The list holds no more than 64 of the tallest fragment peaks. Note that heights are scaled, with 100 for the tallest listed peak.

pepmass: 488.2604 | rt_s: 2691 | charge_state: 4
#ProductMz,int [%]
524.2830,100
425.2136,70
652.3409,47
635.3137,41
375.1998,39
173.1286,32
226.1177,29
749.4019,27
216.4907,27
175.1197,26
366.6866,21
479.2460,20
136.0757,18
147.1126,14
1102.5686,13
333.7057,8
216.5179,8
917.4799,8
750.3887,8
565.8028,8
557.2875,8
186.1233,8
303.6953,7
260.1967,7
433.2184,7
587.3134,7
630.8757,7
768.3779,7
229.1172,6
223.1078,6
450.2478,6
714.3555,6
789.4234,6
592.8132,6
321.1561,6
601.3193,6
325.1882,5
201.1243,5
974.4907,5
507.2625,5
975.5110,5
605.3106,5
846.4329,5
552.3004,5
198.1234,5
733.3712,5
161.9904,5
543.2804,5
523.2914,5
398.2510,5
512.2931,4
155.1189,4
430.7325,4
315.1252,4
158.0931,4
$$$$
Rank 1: REFKVEANVGAPQVSYR [confident, 99%]
Calculated mass: 1949.0119 Da | Error: +0.3 ppm | Intensity explained: 64% | Backbone bonds with an ion: 9 of 16 | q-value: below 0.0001 | Precursor neutral mass: 1949.012 Da
Marked peaks: {"524.2830": "y4", "425.2136": "y3", "652.3409": "y5", "635.3137": "y5-NH3", "375.1998": "y6^2", "226.1177": "int. PQ", "175.1197": "y1", "366.6866": "y6-NH3^2", "479.2460": "b8-NH3^2", "136.0757": "imm(Y)", "565.8028": "b10^2", "557.2875": "b10-NH3^2", "433.2184": "b3", "229.1172": "int. VE", "789.4234": "b6", "321.1561": "y2-NH3", "601.3193": "b11^2", "325.1882": "int. PQV", "201.1243": "int. VE-CO", "975.5110": "precursor^2", "198.1234": "int. PQ-CO", "430.7325": "b7^2", "158.0931": "y1-NH3"}

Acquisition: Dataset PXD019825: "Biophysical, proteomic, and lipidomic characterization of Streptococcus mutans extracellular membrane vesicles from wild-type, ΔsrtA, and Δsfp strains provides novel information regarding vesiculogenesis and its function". Derived from Streptococcus mutans serotype C. enzyme=trypsin. The mass spectrometer was Q Exactive HF.